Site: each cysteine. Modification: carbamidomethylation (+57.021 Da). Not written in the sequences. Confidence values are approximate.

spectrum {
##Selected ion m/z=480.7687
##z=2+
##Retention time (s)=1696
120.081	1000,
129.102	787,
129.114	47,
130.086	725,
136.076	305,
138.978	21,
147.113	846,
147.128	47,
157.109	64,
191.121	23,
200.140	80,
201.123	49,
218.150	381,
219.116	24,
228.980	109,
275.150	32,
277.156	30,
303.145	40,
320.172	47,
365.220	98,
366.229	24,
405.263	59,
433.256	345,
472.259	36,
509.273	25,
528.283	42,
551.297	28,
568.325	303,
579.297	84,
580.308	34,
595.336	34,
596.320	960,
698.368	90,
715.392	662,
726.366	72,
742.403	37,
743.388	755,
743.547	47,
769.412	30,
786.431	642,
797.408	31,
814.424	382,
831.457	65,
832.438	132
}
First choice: RYLYFAK (near certain, 99%)
Modified residues: none; Calculated mass: 959.5229 Da; Bonds covered: 5 of 6; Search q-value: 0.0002; Neutral mass: 959.523 Da; Order not shown by the fragments: R1-Y2
Fragment ions: imm. F 120.081 | b4 596.320 | y1 147.113 | y1-H2O 129.102 | b5 743.388 | y1-NH3 130.086 | a5 715.392 | a6 786.431 | b6 814.424 | y2 218.150 | b3 433.256 | imm. Y 136.076 | a4 568.325 | y3 365.220 | b4-NH3 579.297 | y2-H2O 200.140 | b5-NH3 726.366 | a3 405.263 | y2-NH3 201.123 | a1 129.114 | b2 320.172 | y4 528.283 | b2-NH3 303.145 | prec-NH3++ 472.259 | internal-YL 277.156

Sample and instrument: Conditions of this sample: organism: Metallosphaera javensis; material: whole cells; treatment: none (host monoculture). Proteins were digested with trypsin. The fragmentation method was HCD, and the measurements were made on Orbitrap Exploris 480.